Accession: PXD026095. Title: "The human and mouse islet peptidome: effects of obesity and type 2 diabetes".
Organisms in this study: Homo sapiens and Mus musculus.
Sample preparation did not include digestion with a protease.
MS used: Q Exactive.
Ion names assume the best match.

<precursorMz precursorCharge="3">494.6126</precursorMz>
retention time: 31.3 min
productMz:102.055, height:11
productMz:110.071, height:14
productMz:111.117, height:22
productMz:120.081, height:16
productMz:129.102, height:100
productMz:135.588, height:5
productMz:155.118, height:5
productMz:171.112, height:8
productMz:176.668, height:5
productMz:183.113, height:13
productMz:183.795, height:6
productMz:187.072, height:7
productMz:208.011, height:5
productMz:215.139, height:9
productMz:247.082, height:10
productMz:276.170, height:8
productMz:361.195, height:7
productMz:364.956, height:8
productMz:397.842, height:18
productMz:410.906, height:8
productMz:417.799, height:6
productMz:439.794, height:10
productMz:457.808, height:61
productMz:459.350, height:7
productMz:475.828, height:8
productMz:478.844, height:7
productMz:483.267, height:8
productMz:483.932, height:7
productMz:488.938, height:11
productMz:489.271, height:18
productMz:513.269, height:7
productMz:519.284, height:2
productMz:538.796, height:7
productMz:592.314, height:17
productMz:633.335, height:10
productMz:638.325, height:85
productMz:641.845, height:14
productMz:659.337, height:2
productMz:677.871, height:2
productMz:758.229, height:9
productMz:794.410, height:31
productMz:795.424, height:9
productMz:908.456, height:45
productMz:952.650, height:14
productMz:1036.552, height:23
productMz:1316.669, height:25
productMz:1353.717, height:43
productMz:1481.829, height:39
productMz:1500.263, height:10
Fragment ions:
120.081 imm(F)
183.113 b2-NH3
488.938 precursor-NH3^3
489.271 precursor-NH3^3 13C
592.314 y10^2
633.335 y11-NH3^2
638.325 y5
641.845 y11^2
794.410 y7
795.424 y7 13C
908.456 y8
1036.552 y9
1353.717 y12
1481.829 precursor
Shortlist: {"KAVFKNGVSQRTF": "99%"}
Modifications: none
Chemical formula: C67H108N20O18
Calculated monoisotopic mass: 1480.8150 Da
Error: +0.6 ppm
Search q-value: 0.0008
Protein match: Carboxypeptidase Q (Cpq, Q9WVJ3)
Taxon: Mus musculus
Residues the ladder does not order: G7-V8, S9-F13